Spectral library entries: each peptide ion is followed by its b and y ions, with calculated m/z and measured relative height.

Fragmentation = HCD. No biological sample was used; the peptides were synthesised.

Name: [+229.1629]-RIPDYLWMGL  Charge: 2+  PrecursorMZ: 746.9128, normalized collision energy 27
132.102 3 y(1)
189.123 10 y(2)
320.164 15 y(3)
386.271 5 b(1)
437.753 3 b(5)++
494.295 9 b(6)++
499.355 5 b(2)
506.243 8 y(4)
587.335 64 b(7)++
652.855 100 b(8)++
681.366 42 b(9)++
711.435 21 b(4)
782.391 6 y(6)
874.498 5 b(5)
987.582 19 b(6)
1173.662 16 b(7)
1304.702 3 b(8)

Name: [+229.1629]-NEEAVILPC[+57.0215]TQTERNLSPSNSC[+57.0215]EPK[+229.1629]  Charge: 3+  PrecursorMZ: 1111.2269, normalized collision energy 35
344.213 17 b(1)
376.276 12 y(1)
425.221 12 y(5)++
473.256 23 b(2)
473.328 100 y(2)
602.298 32 b(3)
673.335 52 b(4)
674.342 10 y(10)++
762.402 3 y(4)
772.404 75 b(5)
809.414 10 y(12)++
849.434 8 y(5)
885.488 62 b(6)
924.460 5 y(14)++
963.477 3 y(6)
998.572 45 b(7)
1039.013 3 y(16)++
1050.509 3 y(7)
1093.060 5 b(17)++
1147.562 23 y(8)
1167.554 32 y(18)++
1224.096 12 y(19)++
1234.594 12 y(9)
1280.638 10 y(20)++
1330.173 7 y(21)++
1347.678 3 y(10)
1365.655 7 b(22)++
1430.213 13 y(23)++
1461.720 3 y(11)

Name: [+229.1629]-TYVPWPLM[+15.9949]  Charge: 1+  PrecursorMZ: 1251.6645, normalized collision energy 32
166.053 4 y(1)
279.137 3 y(2)
331.218 9 b(1)
376.190 36 y(3)
494.281 55 b(2)
562.269 4 y(4)
593.350 100 b(3)
659.322 13 y(5)
690.402 9 b(4)
758.391 2 y(6)
876.482 32 b(5)
973.534 2 b(6)
1086.619 6 b(7)

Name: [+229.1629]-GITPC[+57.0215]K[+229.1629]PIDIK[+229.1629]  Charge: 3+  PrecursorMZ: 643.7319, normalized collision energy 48
287.192 100 b(1)
376.276 54 y(1)
400.276 68 b(2)
489.360 62 y(2)
501.323 51 b(3)
558.336 5 b(6)++
604.387 17 y(3)
666.410 2 y(7)++
717.471 3 y(4)
720.918 2 b(9)++
758.407 6 b(5)
814.524 21 y(5)

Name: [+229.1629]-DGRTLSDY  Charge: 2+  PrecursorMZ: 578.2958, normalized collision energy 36
182.081 13 y(1)
297.108 7 y(2)
330.187 6 b(4)++
345.197 12 b(1)
384.140 2 y(3)
386.729 4 b(5)++
402.219 2 b(2)
430.245 9 b(6)++
487.759 100 b(7)++
558.320 2 b(3)
811.394 20 y(7)

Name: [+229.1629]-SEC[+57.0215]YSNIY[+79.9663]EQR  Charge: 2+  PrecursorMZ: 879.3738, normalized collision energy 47
175.119 100 y(1)
303.178 74 y(2)
317.202 44 b(1)
432.220 8 y(3)
446.245 56 b(2)
606.275 76 b(3)
675.250 8 y(4)
769.339 32 b(4)
856.371 29 b(5)
970.414 57 b(6)
989.409 4 y(7)
1083.498 6 b(7)

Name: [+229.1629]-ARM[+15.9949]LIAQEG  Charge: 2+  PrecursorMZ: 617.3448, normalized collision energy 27
205.082 5 y(2)
333.140 10 y(3)
359.218 2 b(4)++
404.178 8 y(4)
415.760 15 b(5)++
451.278 11 b(6)++
457.308 5 b(2)
515.307 55 b(7)++
579.829 100 b(8)++
830.512 8 b(5)
901.549 7 b(6)
1029.608 8 b(7)

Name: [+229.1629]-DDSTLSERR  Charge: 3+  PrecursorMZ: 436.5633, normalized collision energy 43
166.114 37 y(2)++
175.119 100 y(1)
230.635 3 y(3)++
274.151 5 y(4)++
330.693 6 y(5)++
331.220 9 y(2)
345.197 25 b(1)
424.733 25 y(7)++
460.224 79 b(2)
482.246 8 y(8)++
547.256 46 b(3)
648.304 30 b(4)
761.388 5 b(5)

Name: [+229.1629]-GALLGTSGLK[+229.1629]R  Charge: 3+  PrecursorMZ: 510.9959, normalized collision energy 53
175.119 49 y(1)
287.192 40 b(1)
351.745 1 y(4)++
358.229 100 b(2)
395.261 1 y(5)++
471.313 66 b(3)
474.295 1 y(7)++
584.397 14 b(4)
641.418 9 b(5)
742.466 2 b(6)
789.514 1 y(5)
829.498 2 b(7)
886.520 4 b(8)
947.584 4 y(7)

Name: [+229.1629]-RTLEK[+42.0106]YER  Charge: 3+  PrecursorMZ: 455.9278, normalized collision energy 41
175.119 100 y(1)
193.639 14 b(1)++
244.163 8 b(2)++
300.705 3 b(3)++
304.162 27 y(2)
319.169 3 y(4)++
365.226 32 b(4)++
386.271 3 b(1)
450.279 38 b(5)++
467.225 61 y(3)
487.319 2 b(2)
531.811 8 b(6)++
596.332 9 b(7)++
600.403 2 b(3)
637.330 39 y(4)
729.446 26 b(4)
766.373 22 y(5)
879.457 8 y(6)
899.551 5 b(5)
980.505 9 y(7)

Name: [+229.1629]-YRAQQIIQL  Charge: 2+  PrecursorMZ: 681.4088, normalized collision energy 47
132.102 14 y(1)
260.160 6 y(2)
374.719 33 b(4)++
393.234 13 b(1)
438.748 100 b(5)++
495.290 21 b(6)++
549.335 10 b(2)
551.832 3 b(7)++
615.861 1 b(8)++
620.372 21 b(3)
748.430 35 b(4)
876.489 44 b(5)
989.573 10 b(6)

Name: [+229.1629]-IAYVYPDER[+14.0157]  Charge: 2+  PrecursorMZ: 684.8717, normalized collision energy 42
189.135 44 y(1)
318.177 100 y(2)
343.254 31 b(1)
414.291 35 b(2)
433.204 2 y(3)
530.257 8 y(4)
577.355 48 b(3)
676.423 28 b(4)
693.320 4 y(5)
792.389 3 y(6)
839.486 9 b(5)
955.452 4 y(7)
1026.489 10 y(8)
1051.566 4 b(7)

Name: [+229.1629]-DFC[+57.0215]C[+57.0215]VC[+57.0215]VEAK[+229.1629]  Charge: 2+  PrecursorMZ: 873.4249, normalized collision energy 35
345.197 100 b(1)
376.276 70 y(1)
447.313 84 y(2)
492.266 38 b(2)
576.355 54 y(3)
652.296 42 b(3)
675.424 31 y(4)
812.327 60 b(4)
835.455 54 y(5)
911.395 39 b(5)
934.523 15 y(6)
1071.426 44 b(6)
1094.554 12 y(7)
1170.494 17 b(7)
1254.584 8 y(8)
1299.537 20 b(8)
1370.574 7 b(9)
1401.653 7 y(9)